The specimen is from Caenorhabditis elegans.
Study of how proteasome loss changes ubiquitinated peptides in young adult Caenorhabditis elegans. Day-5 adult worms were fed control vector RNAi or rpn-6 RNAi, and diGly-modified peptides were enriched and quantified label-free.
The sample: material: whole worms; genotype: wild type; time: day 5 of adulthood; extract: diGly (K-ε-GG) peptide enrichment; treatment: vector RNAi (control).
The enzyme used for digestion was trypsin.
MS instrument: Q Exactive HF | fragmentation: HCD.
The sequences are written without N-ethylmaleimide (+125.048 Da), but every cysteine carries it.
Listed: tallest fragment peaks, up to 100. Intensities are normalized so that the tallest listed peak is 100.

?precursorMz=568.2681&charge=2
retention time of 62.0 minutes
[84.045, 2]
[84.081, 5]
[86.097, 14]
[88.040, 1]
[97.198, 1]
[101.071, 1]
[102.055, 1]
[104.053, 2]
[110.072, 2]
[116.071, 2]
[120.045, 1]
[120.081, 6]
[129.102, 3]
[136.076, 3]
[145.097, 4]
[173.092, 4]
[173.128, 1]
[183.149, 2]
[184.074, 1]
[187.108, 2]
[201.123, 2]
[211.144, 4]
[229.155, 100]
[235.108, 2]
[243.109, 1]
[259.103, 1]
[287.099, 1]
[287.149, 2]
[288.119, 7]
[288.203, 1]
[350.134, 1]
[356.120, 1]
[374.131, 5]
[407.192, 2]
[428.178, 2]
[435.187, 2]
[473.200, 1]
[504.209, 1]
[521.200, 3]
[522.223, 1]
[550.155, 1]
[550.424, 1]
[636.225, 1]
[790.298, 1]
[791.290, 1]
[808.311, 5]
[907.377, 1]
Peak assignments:
229.155  y2
173.092  b2
288.119  b3
435.187  b4
522.223  b5
808.311  b8
907.377  b9
211.144  y2-H2O
504.209  b5-H2O
790.298  b8-H2O
791.290  b8-NH3
145.097  a2
407.192  a4
235.108  internal FS
259.103  internal SGN
287.099  internal GND
350.134  internal DFS
374.131  internal SGND
86.097  immonium L/I
88.040  immonium D
120.081  immonium F
Potential peptides:
* TADFSGNDVPL [0.99]
Molecular formula: C49H74N12O19
Calculated mass: 1134.5193 Da
Error: +2.0 ppm
Explained intensity: 78%
Bonds covered: 6 of 10
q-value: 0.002
Residues the ladder does not order: T1-A2, G6-D8, P10-L11